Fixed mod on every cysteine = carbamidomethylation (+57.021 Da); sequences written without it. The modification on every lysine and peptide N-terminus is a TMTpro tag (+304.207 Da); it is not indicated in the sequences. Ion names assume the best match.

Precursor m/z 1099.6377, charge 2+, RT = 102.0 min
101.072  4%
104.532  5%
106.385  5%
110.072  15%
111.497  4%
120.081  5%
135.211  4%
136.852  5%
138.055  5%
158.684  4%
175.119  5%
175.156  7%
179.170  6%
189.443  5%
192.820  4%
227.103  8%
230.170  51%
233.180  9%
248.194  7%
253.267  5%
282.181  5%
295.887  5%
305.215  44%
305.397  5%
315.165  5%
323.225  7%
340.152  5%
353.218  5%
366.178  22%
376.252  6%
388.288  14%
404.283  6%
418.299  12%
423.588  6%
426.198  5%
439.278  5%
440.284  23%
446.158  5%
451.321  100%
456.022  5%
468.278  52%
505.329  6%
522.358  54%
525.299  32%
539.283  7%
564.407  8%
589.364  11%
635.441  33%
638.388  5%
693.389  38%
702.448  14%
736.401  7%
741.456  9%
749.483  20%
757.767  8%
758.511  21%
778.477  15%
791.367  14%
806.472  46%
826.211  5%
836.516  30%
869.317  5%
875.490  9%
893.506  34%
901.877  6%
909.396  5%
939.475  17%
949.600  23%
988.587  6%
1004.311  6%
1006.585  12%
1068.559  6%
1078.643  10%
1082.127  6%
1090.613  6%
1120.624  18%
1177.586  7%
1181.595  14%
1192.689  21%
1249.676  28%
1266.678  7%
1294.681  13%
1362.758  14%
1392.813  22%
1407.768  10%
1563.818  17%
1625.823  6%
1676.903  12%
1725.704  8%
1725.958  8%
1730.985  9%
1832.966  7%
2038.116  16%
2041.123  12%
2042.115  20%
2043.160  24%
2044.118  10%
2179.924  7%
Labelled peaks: 451.32 -> y1; 522.36 -> y2; 635.44 -> y3; 749.48 -> y4; 836.52 -> y5; 949.60 -> y6; 1078.64 -> y7; 1192.69 -> y8; 1392.81 -> y10; 1730.99 -> y14; 468.28 -> b1; 525.30 -> b2; 693.39 -> b4; 806.47 -> b5; 893.51 -> b6; 1006.59 -> b7; 1120.62 -> b8; 1249.68 -> b9; 1362.76 -> b10; 1676.90 -> b13; 505.33 -> y2-NH3; 875.49 -> b6-H2O; 988.59 -> b7-H2O; 440.28 -> a1; 778.48 -> a5; 282.18 -> int(PAL); 315.17 -> int(SIN); 305.22 -> cleaved tag
Sequence: YGPALSINELSNLAK
Certainty: 99%
Chemical formula: C87[13C]14H166N20[15N]4O29
Precursor mass error: +0.2 ppm
Bond coverage: 13 of 14
Order not fixed by the main ion series: P3-A4

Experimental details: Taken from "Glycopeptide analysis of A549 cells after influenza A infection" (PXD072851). Cells lysed in strong lysis buffer, trypsin digestion, TMT labelling, glycopeptide enrichment with phenylboronic acid beads (glyco proteome), off-line pre-fractionation, nano-LC-MS/MS on Orbitrap (Q Exactive Plus / Exploris 480). Conditions of this sample: organism: Homo sapiens; influenza A virus; strain: A549; material: cells; fraction: F14. Enzymatic digestion was performed using trypsin. These are HCD spectra.